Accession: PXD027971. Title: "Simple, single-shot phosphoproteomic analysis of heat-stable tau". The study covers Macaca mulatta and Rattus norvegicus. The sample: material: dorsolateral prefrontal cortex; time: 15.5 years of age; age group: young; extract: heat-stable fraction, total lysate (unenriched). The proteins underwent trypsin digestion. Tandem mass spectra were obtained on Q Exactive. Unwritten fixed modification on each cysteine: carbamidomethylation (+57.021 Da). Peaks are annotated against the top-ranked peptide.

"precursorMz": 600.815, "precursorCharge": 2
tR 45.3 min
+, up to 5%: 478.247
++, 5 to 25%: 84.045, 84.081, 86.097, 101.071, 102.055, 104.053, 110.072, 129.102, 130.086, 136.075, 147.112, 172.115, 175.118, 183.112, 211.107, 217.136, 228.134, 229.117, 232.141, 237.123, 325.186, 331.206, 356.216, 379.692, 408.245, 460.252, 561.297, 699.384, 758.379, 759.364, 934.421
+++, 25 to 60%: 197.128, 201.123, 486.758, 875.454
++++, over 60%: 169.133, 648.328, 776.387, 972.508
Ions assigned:
175.118	y1 +R
232.141	y2 +G
331.206	y3 +V
460.252	y4 +E
561.297	y5 +T
648.328	y6 +S
776.387	y7 +Q
875.454	y8 +V
972.508	y9 +P
486.758	y9++
229.117	b2 +EV
758.379	y7-H2O
759.364	y7-NH3
379.692	y7-H2O++
478.247	y9-NH3++
211.107	b2-H2O
102.055	a1
201.123	a2
169.133	internal VP-CO
197.128	internal VP
228.134	internal VQ
325.186	internal PVQ
84.045	Imm-E-H2O
101.071	Imm-Q
Sequence: EVPVQSTEVGR
Assignment confidence: 99%
Not ruled out: none in contention
Modified residues: none | Theoretical neutral mass: 1199.6146 Da | Backbone bonds with an ion: 9 of 10 | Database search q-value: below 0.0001 | Precursor neutral mass: 1199.615 Da